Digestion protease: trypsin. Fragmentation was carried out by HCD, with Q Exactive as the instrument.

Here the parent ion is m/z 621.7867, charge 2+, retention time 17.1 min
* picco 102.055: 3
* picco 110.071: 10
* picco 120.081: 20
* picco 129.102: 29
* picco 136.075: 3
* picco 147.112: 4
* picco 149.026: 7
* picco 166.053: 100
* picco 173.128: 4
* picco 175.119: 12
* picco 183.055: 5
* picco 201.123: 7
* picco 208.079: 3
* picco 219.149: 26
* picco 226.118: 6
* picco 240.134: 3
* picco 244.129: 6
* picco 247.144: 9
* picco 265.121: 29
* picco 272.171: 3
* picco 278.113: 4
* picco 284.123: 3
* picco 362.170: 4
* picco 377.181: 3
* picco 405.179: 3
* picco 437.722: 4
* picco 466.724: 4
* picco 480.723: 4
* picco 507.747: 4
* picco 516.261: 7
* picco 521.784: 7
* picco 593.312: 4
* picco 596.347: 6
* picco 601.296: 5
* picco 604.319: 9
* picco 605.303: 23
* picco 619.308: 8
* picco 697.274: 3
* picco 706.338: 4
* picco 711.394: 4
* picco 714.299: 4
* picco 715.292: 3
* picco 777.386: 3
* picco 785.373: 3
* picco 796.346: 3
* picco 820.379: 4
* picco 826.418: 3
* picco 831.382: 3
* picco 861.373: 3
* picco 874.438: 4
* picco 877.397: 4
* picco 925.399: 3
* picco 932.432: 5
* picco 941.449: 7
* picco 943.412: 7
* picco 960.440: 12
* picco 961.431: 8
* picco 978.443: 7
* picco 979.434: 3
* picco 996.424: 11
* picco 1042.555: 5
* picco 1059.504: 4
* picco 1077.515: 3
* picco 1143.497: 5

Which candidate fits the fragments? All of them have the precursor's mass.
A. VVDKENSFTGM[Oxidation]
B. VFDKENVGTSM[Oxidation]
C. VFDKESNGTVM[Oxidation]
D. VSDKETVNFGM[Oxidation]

Selected: C, VFDKESNGTVM[Oxidation].

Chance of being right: 99%
Peak identities:
166.053 y1
265.121 y2
996.424 y9
1143.497 y10
247.144 b2
362.170 b3
619.308 b5
706.338 b6
820.379 b7
877.397 b8
978.443 b9
1077.515 b10
201.123 y2-64
405.179 y4-18
932.432 y9-64
601.296 b5-18
960.440 b9-18
961.431 b9-17
480.723 b9-18^2
1059.504 b10-18
219.149 a2
244.129 int DK
102.055 imm E
120.081 imm F